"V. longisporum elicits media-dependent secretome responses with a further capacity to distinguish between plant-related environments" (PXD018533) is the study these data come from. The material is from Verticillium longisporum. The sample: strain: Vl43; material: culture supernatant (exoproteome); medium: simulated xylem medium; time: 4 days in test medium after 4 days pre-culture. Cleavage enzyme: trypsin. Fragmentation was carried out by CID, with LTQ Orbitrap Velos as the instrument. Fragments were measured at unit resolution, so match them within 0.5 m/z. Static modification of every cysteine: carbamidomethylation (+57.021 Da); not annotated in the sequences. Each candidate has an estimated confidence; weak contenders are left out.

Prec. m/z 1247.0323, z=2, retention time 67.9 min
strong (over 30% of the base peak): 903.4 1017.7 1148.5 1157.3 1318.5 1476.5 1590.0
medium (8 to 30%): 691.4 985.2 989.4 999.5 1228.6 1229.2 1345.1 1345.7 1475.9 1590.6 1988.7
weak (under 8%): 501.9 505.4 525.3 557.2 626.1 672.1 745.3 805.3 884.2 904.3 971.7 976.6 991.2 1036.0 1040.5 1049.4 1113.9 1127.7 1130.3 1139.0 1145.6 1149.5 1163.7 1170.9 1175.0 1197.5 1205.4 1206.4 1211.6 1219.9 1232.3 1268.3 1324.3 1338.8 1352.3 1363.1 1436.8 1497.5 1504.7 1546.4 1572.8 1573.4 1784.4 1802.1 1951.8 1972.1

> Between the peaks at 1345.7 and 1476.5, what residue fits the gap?
The difference is 130.8, which corresponds to methionine (M), residue mass 131.0.

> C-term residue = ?
R (arginine).

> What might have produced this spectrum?
[Gln->pyro-Glu]-QGVQEFDDSWGLMNPDWSGWR
Estimated confidence: 0.99
Lower-ranked matches: none found

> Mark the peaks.
y4 = 505.4, b5 = 525.3, y5 = 691.4, b8-H2O = 884.2, y7 = 903.4, y7 isotope = 904.3, y16++ = 985.2, b9 = 989.4, y8-H2O = 999.5, y8 = 1017.7, y17-H2O++ = 1040.5, y17++ = 1049.4, y9 = 1148.5, y9 isotope = 1149.5, b11 = 1232.3, y11 = 1318.5, b12 = 1345.7, b13 = 1476.5, y12 = 1504.7, b14 = 1590.6, y16-NH3 = 1951.8, b17 = 1988.7